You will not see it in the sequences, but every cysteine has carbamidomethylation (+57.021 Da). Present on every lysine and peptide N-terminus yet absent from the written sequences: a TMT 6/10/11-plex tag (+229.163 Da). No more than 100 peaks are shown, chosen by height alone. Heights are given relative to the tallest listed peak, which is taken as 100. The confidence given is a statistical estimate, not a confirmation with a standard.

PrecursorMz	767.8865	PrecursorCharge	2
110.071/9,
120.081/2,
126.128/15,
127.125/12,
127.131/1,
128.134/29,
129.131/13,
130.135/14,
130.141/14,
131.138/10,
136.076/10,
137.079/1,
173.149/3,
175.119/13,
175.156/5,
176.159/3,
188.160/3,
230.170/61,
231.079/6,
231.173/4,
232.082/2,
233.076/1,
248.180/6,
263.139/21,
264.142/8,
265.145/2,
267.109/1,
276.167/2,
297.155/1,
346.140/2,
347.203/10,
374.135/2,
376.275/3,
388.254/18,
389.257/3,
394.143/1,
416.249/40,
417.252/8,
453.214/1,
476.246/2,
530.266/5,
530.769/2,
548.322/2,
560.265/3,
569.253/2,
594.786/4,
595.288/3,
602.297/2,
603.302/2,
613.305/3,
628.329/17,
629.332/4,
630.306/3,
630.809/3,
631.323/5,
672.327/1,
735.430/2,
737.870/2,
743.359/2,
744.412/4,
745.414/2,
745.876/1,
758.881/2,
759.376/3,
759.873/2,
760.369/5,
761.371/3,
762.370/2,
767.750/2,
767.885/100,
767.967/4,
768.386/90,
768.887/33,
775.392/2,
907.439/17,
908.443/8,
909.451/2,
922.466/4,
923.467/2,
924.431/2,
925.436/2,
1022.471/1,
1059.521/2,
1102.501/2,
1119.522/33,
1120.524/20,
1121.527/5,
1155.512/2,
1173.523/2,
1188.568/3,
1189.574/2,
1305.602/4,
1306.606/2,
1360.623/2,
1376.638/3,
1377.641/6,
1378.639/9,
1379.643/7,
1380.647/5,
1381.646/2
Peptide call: WPDFFHEATR
Posterior probability: 99%
Molecular formula: C70[13C]4H100N17[15N]O18; Theoretical neutral mass: 1533.7568 Da; Error: +1.1 ppm; Matched intensity: 80%; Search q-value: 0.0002; Source protein: Methylenetetrahydrofolate reductase (metF, A0A6P1ZMM6); Location: 27-36; Organism: Oceanidesulfovibrio marinus; Residues whose order the peaks leave open: none
Peak identities: 110.071 = imm H; 120.081 = imm F; 126.128 = reporter ion; 127.125 = reporter ion; 127.131 = reporter ion; 128.134 = reporter ion; 129.131 = reporter ion; 130.135 = reporter ion; 130.141 = reporter ion; 131.138 = reporter ion; 175.119 = y(1); 230.170 = tag ion; 231.173 = tag ion M+1; 267.109 = HE internal; 276.167 = y(2); 347.203 = y(3); 388.254 = a(1); 389.257 = a(1) M+1; 416.249 = b(1); 417.252 = b(1) M+1; 476.246 = y(4); 530.266 = b(6)^2+; 530.769 = b(6)^2+ M+1; 560.265 = y(9)^2+; 594.786 = b(7)^2+; 595.288 = b(7)^2+ M+1; 613.305 = y(5); 628.329 = b(3); 629.332 = b(3) M+1; 630.306 = b(8)^2+; 630.809 = b(8)^2+ M+1; 758.881 = parent-H2O^2+; 759.376 = parent-NH3^2+; 759.873 = parent-NH3^2+ M+1; 760.369 = y(6); 761.371 = y(6) M+1; 762.370 = y(6) M+2; 767.885 = parent^2+; 768.386 = parent^2+ M+1; 768.887 = parent^2+ M+2; 775.392 = b(4); 907.439 = y(7); 908.443 = y(7) M+1; 909.451 = y(7) M+2; 922.466 = b(5); 923.467 = b(5) M+1; 1022.471 = y(8); 1059.521 = b(6); 1102.501 = y(9)-NH3; 1119.522 = y(9); 1120.524 = y(9) M+1; 1121.527 = y(9) M+2; 1188.568 = b(7); 1189.574 = b(7) M+1

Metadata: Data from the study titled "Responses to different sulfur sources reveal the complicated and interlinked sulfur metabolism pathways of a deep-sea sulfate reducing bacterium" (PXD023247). This one is from Oceanidesulfovibrio marinus. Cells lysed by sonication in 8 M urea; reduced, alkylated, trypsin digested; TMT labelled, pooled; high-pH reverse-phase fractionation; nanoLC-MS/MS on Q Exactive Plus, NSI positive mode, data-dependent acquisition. The sample: run type: fraction series; strain: CS1; material: cells. The peptides come from proteins digested with trypsin. How were the spectra acquired? On Q Exactive Plus, using HCD.